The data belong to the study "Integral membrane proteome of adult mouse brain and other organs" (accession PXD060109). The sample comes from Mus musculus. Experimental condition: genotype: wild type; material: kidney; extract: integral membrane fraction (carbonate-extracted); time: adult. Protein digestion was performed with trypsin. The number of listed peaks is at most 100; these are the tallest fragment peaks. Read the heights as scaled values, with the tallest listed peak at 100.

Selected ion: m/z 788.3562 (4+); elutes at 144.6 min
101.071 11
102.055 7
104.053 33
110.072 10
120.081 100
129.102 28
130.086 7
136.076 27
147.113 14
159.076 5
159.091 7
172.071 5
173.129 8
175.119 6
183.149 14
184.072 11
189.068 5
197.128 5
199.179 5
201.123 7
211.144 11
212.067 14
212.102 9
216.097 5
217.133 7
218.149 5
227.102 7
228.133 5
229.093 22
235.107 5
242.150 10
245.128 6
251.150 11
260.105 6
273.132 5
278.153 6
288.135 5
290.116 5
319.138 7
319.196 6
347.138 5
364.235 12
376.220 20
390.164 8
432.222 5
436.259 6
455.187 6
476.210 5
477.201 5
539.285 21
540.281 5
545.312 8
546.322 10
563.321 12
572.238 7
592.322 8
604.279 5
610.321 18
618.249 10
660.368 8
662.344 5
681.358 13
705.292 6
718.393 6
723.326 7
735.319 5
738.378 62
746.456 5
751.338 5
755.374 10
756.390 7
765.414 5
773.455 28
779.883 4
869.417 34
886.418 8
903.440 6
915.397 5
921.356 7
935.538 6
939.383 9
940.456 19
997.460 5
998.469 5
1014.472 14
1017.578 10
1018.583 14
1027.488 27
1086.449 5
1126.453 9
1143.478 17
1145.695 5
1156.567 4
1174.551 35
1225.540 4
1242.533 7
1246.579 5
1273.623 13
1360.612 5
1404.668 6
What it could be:
- NNPEYSSFFGVMGASSAMVFSAMGAAYGTAK | 99%
Modifications: none
Elemental formula: C139H204N34O44S3
Theoretical neutral mass: 3149.3933 Da
Precursor error: +0.8 ppm
Share of listed intensity explained: 61%
Neutral mass: 3149.396 Da
Peak assignments: 147.113: y1 | 218.149: y2 | 319.196: y3 | 376.220: y4 | 539.285: y5 | 610.321: y6 | 681.358: y7 | 738.378: y8 | 869.417: y9 | 940.456: y10 | 1027.488: y11 | 1174.551: y12 | 1273.623: y13 | 1404.668: y14 | 229.093: b2 | 455.187: b4 | 618.249: b5 | 705.292: b6 | 939.383: b8 | 1086.449: b9 | 1143.478: b10 | 1242.533: b11 | 129.102: y1-H2O | 130.086: y1-NH3 | 201.123: y2-NH3 | 212.067: b2-NH3 | 1126.453: b10-NH3 | 159.076: int AS | 189.068: int MG | 212.102: int NP | 216.097: int GAS | 227.102: int PE | 235.107: int SF | 260.105: int MGA | 290.116: int SAM | 347.138: int MGAS | 390.164: int PEY | 477.201: int PEYS | 102.055: imm. E | 104.053: imm. M | 120.081: imm. F | 136.076: imm. Y
Further peaks fit a co-eluting peptide: LPPGPTPLPFVGNFLQLNTEQMYNSLMK (4+), giving 211.144: b2 | 278.153: y2 | 563.321: b6 | 660.368: b7 | 755.374: y6 | 773.455: b8 | 886.418: y7 | 1014.472: y8 | 1017.578: b10